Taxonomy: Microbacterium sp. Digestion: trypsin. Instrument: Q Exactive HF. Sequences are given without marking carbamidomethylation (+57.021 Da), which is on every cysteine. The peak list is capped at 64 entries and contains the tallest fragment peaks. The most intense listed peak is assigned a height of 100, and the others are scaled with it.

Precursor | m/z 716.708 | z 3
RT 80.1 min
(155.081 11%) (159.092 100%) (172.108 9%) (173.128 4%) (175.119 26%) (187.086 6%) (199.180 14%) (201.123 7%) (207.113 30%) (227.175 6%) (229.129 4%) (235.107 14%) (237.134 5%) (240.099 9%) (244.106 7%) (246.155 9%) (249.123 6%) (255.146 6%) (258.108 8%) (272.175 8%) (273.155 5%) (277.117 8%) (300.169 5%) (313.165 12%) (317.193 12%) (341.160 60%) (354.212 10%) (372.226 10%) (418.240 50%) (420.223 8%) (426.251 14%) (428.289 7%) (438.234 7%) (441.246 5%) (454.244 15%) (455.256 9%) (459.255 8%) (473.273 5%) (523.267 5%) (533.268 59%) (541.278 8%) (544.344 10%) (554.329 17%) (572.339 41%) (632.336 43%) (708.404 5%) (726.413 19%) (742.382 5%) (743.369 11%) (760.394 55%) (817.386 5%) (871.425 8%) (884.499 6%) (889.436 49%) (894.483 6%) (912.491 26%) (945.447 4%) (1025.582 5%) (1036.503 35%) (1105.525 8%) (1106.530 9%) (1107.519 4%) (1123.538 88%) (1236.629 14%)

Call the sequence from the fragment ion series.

Precursor at m/z 716.708 and 3+, hence neutral mass 2147.102 Da.

y series from the C-terminal end, starting value H2O + H+ (19.018):
y1 175.119: +156.101 = R
y2 246.155: +71.036 = A
y3 317.193: +71.038 = A
y4 418.240: +101.047 = T
y5 533.268: +115.028 = D
y6 632.336: +99.068 = V
y7 760.394: +128.058 = Q
y8 889.436: +129.042 = E
y9 1036.503: +147.067 = F
y10 1123.538: +87.035 = S
y11 1236.629: +113.091 = L/I
MH+ - last y ion: 911.48 = an unresolved gap

From a start of one proton (1.007), the b ions read from the N-terminal end:
b(n) 273.155: +272.148 = an unresolved gap
b(n) 372.226: +99.071 = V
b(n) 459.255: +87.029 = S
b(n) 572.339: +113.084 = L/I
b(n) 726.413: +154.074 = a gap that may be G + P (this step gives no order)
b(n) 912.491: +186.078 = W
b(n) 1025.582: +113.091 = L/I

Together the steps give {272.148}VSL{154.074}WLSFEQVDTAAR, with each open stretch written as its mass. Any L could be I.

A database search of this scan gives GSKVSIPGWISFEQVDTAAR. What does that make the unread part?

The gap of 272.148 is GSK, calculated 272.148.
The gap of 154.074 is PG, calculated 154.074.
Its calculated mass is 2147.101 Da, and the precursor gives 2147.102.

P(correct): 99%
Fragment annotation: 159.092: Imm-W, 1123.538: y10, 341.160: int. PGW, 533.268: y5, 760.394: y7, 418.240: y4, 889.436: y8, 632.336: y6, 572.339: b6, 1036.503: y9, 207.113: int. SF-CO, 912.491: b9, 175.119: y1, 726.413: b8, 554.329: b6-H2O, 454.244: int. IPGW, 235.107: int. SF, 1236.629: y11, 317.193: y3, 743.369: y7-NH3, 155.081: int. PG, 372.226: b4, 354.212: b4-H2O, 544.344: a6, 1106.530: y10-H2O+i, 240.099: int. EQ-H2O, 246.155: y2, 459.255: b5, 871.425: y8-H2O, 1105.525: y10-H2O, 277.117: int. FE, 258.108: int. EQ, 541.278: int. PGWIS, 244.106: int. GW, 428.289: int. KVSI, 201.123: int. SI, 894.483: b9-H2O, 255.146: b3-H2O, 249.123: int. FE-CO, 884.499: a9, 742.382: y7-H2O, 708.404: b8-H2O, 1025.582: b10, 300.169: y3-NH3, 441.246: b5-H2O, 273.155: b3, 229.129: y2-NH3, 173.128: int. SI-CO